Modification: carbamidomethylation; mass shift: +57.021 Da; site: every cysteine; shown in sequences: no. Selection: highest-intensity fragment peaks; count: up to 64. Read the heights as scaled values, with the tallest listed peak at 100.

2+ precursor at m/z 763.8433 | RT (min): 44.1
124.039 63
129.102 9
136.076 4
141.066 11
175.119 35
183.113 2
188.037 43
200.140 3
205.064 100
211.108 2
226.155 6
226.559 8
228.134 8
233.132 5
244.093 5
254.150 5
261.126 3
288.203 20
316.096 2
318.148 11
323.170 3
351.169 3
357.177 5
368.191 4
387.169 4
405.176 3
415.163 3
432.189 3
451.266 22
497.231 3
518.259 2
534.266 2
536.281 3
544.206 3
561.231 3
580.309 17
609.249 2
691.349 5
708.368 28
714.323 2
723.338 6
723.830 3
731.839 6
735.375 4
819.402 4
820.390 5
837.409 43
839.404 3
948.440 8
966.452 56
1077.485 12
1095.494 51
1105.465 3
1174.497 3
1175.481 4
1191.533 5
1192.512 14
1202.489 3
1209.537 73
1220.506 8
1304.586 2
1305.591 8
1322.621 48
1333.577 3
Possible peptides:
* GM[Oxidation]LNEEEQEYIR, 0.99
Theoretical neutral mass: 1525.6719 Da | Matched intensity: 75% | Bonds covered: 10 of 11 | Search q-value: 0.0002 | Protein: Valine--tRNA ligase (valS, H9UBI1) | Location: 750-761 | Taxon: Fervidobacterium pennivorans | Order not fixed by the main ion series: G1-M2
Peak annotations:
| m/z | ion |
|---|---|
| 136.076 | imm(Y) |
| 141.066 | b(2)-CH4SO |
| 175.119 | y(1) |
| 200.140 | internal LN-CO |
| 205.064 | b(2) |
| 228.134 | internal LN |
| 233.132 | internal M[Oxidation]L-CO |
| 244.093 | internal NE |
| 254.150 | b(3)-CH4SO |
| 261.126 | internal M[Oxidation]L |
| 288.203 | y(2) |
| 318.148 | b(3) |
| 357.177 | internal LNE |
| 368.191 | b(4)-CH4SO |
| 415.163 | b(4)-NH3 |
| 432.189 | b(4) |
| 451.266 | y(3) |
| 544.206 | b(5)-NH3 |
| 561.231 | b(5) |
| 580.309 | y(4) |
| 708.368 | y(5) |
| 731.839 | prec-CH4SO++ |
| 819.402 | y(6)-H2O |
| 820.390 | y(6)-NH3 |
| 837.409 | y(6) |
| 948.440 | y(7)-H2O |
| 966.452 | y(7) |
| 1077.485 | y(8)-H2O |
| 1095.494 | y(8) |
| 1175.481 | b(10)-CH4SO |
| 1191.533 | y(9)-H2O |
| 1192.512 | y(9)-NH3 |
| 1209.537 | y(9) |
| 1305.591 | y(10)-NH3 |
| 1322.621 | y(10) |

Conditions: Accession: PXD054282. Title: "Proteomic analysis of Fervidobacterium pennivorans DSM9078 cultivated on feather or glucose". This sample is of Fervidobacterium pennivorans DSM 9078 origin. The sample: strain: DSM 9078; genome: CP003260. For digestion, trypsin was used. Instrument used: Orbitrap Exploris 480.